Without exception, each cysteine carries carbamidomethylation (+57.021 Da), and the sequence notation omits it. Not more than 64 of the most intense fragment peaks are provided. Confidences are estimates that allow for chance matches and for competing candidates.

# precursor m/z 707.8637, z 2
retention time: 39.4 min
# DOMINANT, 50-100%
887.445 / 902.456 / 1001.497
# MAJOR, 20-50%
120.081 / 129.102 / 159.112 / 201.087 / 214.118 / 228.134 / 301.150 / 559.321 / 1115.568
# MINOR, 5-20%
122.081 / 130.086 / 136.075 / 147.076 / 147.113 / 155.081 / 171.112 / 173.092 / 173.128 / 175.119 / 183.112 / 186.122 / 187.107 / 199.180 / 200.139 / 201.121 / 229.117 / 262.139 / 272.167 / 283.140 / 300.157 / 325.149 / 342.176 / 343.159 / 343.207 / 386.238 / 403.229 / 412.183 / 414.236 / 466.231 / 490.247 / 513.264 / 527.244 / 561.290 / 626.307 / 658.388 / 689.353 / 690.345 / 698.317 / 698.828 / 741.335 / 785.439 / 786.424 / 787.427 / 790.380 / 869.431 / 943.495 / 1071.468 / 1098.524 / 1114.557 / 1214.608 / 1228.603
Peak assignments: y1 +K = 147.113, y2 +D = 262.139, y4 +EV = 490.247, y5 +A = 561.290, y6 +Q = 689.353, y7 +T = 790.380, y8 +P = 887.445, y9 +N = 1001.497, y10 +L = 1114.557, y11 +N = 1228.603, b2 +SV = 187.107, b3 +N = 301.150, b4 +L = 414.236, y1-H2O = 129.102, y1-NH3 = 130.086, y8-H2O = 869.431, b3-H2O = 283.140, a2 = 159.112, a4 = 386.238, int. AEV = 300.157, int. NLN = 342.176, int. PTQAE = 527.244
Peptide matches:
- SVNLNPTQAEVDK, confident
Modifications: none
Formula: C59H99N17O23
Monoisotopic mass: 1413.7100 Da
Cleavages seen: 10 of 12
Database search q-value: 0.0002
Observed mass: 1413.713 Da

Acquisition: Proteins were proteolysed with trypsin. Fragmentation type: HCD.